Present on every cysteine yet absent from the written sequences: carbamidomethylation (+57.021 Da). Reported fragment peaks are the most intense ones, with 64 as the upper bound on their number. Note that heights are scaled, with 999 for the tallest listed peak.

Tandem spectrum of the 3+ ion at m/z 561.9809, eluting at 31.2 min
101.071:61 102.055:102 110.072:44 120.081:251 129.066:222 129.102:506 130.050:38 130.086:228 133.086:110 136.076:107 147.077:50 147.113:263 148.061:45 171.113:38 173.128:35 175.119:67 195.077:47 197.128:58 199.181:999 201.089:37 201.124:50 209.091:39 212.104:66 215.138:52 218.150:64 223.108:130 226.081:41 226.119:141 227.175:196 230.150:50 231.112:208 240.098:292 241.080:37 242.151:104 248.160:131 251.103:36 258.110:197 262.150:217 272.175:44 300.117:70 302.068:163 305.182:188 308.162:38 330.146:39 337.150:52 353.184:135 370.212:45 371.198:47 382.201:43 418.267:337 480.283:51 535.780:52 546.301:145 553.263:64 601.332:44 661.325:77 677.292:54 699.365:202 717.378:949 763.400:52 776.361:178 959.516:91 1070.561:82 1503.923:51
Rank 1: LIEQLQNKPSDLGTK (confidence 0.99)
Modifications: none
Elemental formula: C73H126N20O25
Calculated monoisotopic mass: 1682.9203 Da
Mass error: +0.3 ppm
Share of listed intensity explained: 59%
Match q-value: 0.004
Source protein: Stress-induced-phosphoprotein 1 (Stip1, Q60864)
Protein positions: 155-169
Precursor neutral mass: 1682.921 Da
Peptide ends: one end was not made by the enzyme
Residues the ladder does not order: E3-Q6, N7-K8, P9-D11
Peaks accounted for:
101.071	imm Q
102.055	imm E
129.102	y1-H2O
130.086	y1-NH3
147.113	y1
171.113	int(LG)
199.181	a2
201.124	y4-NH3++
227.175	b2
230.150	y2-H2O
240.098	int(EQ-H2O)
242.151	int(QL)
248.160	y2
258.110	int(EQ)
300.117	int(PSD)
305.182	y3
418.267	y4
535.780	y10-NH3++
699.365	y7-H2O
717.378	y7
959.516	y9

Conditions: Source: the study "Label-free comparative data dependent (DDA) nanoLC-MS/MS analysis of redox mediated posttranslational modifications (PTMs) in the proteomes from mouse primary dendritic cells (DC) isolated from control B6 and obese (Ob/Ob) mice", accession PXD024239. The specimen is from Mus musculus. Digestion of the proteins employed trypsin. Note that the instrument was Q Exactive HF.